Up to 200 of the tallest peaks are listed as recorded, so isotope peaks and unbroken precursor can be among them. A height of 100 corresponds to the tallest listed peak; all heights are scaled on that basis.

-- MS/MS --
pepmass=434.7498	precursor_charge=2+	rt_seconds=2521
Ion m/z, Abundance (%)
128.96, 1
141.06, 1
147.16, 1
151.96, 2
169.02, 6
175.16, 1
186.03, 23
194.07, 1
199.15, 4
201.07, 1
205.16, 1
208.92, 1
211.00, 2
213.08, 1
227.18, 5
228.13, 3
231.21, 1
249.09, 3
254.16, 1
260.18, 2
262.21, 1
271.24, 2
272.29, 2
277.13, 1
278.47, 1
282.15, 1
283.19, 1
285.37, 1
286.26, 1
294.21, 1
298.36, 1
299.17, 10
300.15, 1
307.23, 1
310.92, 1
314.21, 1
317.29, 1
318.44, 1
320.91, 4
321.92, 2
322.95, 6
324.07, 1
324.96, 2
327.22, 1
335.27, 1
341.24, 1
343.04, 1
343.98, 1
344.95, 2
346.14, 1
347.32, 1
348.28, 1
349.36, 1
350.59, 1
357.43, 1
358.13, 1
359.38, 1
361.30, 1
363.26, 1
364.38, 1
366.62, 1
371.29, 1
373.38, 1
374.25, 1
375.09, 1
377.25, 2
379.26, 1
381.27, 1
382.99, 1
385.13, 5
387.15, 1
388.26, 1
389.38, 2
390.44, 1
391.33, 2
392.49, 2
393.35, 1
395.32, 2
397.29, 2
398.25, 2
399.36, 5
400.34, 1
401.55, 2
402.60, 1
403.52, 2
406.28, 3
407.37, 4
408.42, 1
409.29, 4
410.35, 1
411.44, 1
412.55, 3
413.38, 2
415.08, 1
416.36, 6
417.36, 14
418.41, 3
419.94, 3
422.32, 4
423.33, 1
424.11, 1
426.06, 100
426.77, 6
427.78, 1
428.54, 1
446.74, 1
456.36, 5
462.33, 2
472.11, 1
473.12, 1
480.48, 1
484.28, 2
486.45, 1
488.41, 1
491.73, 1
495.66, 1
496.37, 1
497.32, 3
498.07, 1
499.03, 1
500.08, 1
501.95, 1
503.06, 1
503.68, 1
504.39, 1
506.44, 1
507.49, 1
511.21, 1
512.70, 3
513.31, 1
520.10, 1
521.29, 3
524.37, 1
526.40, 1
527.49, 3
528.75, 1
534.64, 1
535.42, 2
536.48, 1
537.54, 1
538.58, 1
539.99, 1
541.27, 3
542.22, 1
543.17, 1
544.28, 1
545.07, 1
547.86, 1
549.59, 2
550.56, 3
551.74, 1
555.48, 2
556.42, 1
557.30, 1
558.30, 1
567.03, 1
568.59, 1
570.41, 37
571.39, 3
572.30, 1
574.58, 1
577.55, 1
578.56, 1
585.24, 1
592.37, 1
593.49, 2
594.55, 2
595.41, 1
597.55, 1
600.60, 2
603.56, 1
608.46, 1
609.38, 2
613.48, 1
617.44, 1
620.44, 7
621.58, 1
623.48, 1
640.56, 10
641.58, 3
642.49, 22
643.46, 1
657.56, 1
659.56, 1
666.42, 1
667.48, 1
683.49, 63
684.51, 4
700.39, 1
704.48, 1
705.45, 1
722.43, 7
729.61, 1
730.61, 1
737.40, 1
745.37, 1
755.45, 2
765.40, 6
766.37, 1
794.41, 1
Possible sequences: {"GQIYFLK": "very high, 99%"}
Calculated monoisotopic mass: 867.4854 Da
Share of listed intensity explained: 45%
Cleavages seen: 5 of 6
Assigned peaks: 407.37: y3, 570.41: y4, 683.49: y5, 406.28: y6++, 186.03: b2, 299.17: b3, 462.33: b4, 722.43: b6, 169.02: b2-NH3, 426.06: precursor-H2O++, 408.42: y3 M+1, 571.39: y4 M+1, 684.51: y5 M+1

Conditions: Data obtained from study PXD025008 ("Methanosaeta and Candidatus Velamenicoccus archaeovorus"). Recorded for this sample: run type: fraction series; organism: Methanosaeta and Candidatus Velamenicoccus archaeovorus (enrichment culture); material: cells; medium: methanogenic medium with limonene as carbon source; extract: 10 000 S pellet (10kS cells); fraction: gel slice 04. Protein digestion was performed with trypsin. Spectra from LTQ Orbitrap Velos, fragmentation method CID. Fragment m/z values are accurate only to about 0.5.